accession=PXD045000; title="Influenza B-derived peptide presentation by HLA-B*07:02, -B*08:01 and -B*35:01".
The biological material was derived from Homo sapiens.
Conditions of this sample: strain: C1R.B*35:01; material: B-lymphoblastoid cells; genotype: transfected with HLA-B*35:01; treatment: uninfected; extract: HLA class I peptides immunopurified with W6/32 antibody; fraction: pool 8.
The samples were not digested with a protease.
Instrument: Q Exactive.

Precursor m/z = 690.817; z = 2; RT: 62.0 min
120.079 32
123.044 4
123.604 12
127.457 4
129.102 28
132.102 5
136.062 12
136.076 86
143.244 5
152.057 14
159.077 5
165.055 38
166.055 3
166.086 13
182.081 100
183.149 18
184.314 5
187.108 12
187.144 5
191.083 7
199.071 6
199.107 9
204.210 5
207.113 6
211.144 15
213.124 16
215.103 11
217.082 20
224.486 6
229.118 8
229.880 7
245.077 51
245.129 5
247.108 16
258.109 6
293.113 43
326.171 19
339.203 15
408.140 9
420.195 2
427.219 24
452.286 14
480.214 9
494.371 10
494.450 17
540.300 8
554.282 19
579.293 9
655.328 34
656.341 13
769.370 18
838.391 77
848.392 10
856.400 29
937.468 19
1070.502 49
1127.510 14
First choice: TPLDLDNSVDEY, 0.99
PTMs: none
Chemical formula: C59H89N13O25
Cleavages seen: 8 of 11
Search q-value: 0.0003
From protein: Importin-8 (IPO8, O15397)
Protein positions: 947-958
Species: Homo sapiens
Measured neutral mass: 1379.619 Da
Residues the ladder does not order: T1-P2, L3-D4, V9-D10
Fragment annotation: immonium Y (136.076); y1 (182.081); internal PL-CO (183.149); internal SV (187.108); b2 (199.107); internal PL (211.144); internal VD (215.103); internal DE-CO (217.082); internal LD (229.118); internal DE (245.077); y2-H2O (293.113); internal PLD (326.171); y3-H2O (408.140); b4 (427.219); b5 (540.300); internal PLDLD (554.282); b6 (655.328); b7 (769.370); b8-H2O (838.391); b8 (856.400); b9-H2O (937.468); b10 (1070.502)